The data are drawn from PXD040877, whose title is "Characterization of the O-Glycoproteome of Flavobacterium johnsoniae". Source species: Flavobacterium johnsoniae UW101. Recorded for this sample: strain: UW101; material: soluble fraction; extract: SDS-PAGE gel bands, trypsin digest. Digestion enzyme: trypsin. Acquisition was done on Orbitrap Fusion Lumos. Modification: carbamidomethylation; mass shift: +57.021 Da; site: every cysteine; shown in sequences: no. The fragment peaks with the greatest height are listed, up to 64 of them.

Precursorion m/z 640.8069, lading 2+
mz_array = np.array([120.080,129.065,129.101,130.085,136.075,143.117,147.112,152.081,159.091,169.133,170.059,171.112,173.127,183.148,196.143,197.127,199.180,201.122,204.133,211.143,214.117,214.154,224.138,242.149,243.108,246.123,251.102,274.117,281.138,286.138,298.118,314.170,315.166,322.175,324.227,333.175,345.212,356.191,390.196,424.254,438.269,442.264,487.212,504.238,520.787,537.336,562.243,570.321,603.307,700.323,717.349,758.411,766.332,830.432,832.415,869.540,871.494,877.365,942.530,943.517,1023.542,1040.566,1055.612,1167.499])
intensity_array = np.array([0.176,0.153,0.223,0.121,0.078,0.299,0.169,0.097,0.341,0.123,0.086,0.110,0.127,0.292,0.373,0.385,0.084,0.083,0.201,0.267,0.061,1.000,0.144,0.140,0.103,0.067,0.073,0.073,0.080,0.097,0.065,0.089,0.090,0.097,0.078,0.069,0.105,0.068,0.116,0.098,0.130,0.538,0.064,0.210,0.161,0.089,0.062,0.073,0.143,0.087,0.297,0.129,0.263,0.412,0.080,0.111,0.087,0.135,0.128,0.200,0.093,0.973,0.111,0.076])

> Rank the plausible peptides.
#1 GLDYDFGAPPTK (prob. 0.99)

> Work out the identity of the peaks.
442.264 y4 | 143.117 a2 | 129.101 y1-H2O | 120.080 Imm-F | 147.112 y1 | 130.085 y1-NH3 | 171.112 b2 | 345.212 y3 | 424.254 y4-H2O | 286.138 b3 | 832.415 y8 | 136.075 Imm-Y | 570.321 y6
Looks chimeric with: QIPLINVNGEGK/2 at m/z 641.36, with 204.133 y2 | 242.149 b2 | 333.175 y3 | 390.196 y4 | 504.238 y5 | 603.307 y6 | 717.349 y7 | 830.432 y8 | 943.517 y9 | 1040.566 y10